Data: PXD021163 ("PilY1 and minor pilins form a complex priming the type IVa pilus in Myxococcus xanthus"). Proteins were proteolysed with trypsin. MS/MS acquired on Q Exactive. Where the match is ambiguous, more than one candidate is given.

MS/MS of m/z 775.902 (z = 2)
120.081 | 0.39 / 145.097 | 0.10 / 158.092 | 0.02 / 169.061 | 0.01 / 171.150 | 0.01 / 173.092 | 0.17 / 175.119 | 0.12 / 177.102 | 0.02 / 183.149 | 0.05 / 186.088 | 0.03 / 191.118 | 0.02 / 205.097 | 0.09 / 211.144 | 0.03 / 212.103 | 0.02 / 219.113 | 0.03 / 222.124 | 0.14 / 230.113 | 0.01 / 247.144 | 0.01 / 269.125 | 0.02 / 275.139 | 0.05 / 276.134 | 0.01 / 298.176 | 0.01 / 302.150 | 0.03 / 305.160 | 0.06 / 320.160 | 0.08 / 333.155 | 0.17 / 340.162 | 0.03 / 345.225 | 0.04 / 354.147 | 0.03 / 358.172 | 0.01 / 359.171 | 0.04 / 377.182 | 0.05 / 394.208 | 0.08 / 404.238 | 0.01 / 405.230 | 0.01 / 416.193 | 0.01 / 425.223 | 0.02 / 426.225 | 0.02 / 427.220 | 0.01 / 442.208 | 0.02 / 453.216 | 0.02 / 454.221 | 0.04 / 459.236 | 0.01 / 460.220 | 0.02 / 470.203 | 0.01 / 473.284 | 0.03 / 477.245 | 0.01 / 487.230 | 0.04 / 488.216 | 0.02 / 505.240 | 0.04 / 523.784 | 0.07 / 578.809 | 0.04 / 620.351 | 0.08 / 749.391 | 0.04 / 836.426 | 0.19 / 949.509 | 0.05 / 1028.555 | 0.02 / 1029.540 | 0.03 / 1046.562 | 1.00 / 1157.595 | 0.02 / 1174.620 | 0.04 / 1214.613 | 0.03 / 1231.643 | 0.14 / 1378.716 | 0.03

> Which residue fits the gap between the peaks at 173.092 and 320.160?
gap=147.068; residue=phenylalanine (F); residue mass=147.068

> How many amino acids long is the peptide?
14 residues in total.

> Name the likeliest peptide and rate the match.
#1 TAFGQPISEFQGLR (0.99)

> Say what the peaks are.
[(175.119, "y1"), (345.225, "y3"), (473.284, "y4"), (620.351, "y5"), (749.391, "y6"), (836.426, "y7"), (949.509, "y8"), (1046.562, "y9"), (523.784, "y9^2"), (1174.620, "y10"), (1231.643, "y11"), (1378.716, "y12"), (173.092, "b2"), (320.160, "b3"), (377.182, "b4"), (505.240, "b5"), (158.092, "y1-17"), (1028.555, "y9-18"), (1029.540, "y9-17"), (1157.595, "y10-17"), (578.809, "y10-18^2"), (1214.613, "y11-17"), (302.150, "b3-18"), (359.171, "b4-18"), (487.230, "b5-18"), (488.216, "b5-17"), (145.097, "a2"), (477.245, "a5"), (177.102, "int FG-28"), (183.149, "int PI-28"), (186.088, "int GQ"), (191.118, "int AF-28"), (205.097, "int FG"), (211.144, "int PI"), (219.113, "int AF"), (276.134, "int FQ"), (298.176, "int PIS"), (333.155, "int FGQ"), (427.220, "int PISE"), (120.081, "Imm-F")]

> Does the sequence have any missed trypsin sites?
No missed sites.